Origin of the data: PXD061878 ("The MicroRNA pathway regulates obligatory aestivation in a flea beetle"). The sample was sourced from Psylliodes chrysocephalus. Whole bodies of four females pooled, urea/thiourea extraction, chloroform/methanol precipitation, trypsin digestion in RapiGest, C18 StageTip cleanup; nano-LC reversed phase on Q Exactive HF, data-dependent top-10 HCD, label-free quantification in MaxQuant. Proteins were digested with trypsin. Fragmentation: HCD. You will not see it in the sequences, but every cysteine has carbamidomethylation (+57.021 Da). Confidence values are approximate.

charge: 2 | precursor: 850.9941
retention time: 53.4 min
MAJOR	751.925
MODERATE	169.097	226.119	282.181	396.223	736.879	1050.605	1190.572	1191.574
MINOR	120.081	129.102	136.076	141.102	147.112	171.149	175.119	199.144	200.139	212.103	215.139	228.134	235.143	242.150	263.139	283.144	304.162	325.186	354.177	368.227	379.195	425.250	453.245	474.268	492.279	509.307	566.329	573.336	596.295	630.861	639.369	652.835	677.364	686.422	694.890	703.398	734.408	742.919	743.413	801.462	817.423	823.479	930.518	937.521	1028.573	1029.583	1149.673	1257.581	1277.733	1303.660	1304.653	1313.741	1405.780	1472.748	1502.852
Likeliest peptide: VVPQQVLNHLVGLER (99%)
Mods: none; Mass error: +0.2 ppm; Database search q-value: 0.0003
Annotation: 751.925 is y13++ | 226.119 is internal-PQ | 1050.605 is y9 | 354.177 is internal-PQQ | 743.413 is y13-NH3++ | 474.268 is y4 | 1277.733 is y11 | 937.521 is y8 | 453.245 is internal-VPQQ | 1502.852 is y13 | 1149.673 is y10 | 171.149 is a2 | 175.119 is y1 | 573.336 is y5 | 823.479 is y7 | 801.462 is y14++ | 686.422 is y6 | 639.369 is y11++ | 694.890 is y12-NH3++ | 199.144 is b2 | 703.398 is y12++ | 304.162 is y2 | 566.329 is internal-PQQVL | 742.919 is y13-H2O++ | 630.861 is y11-NH3++ | 1405.780 is y12
Likely also present: LNPALPDDSVCGISIK, charge 2, m/z 849.94; its peaks: 147.112 is y1 | 228.134 is b2 | 325.186 is b3 | 396.223 is b4 | 509.307 is b5 | 677.364 is y6 | 1190.572 is y11 | 1303.660 is y12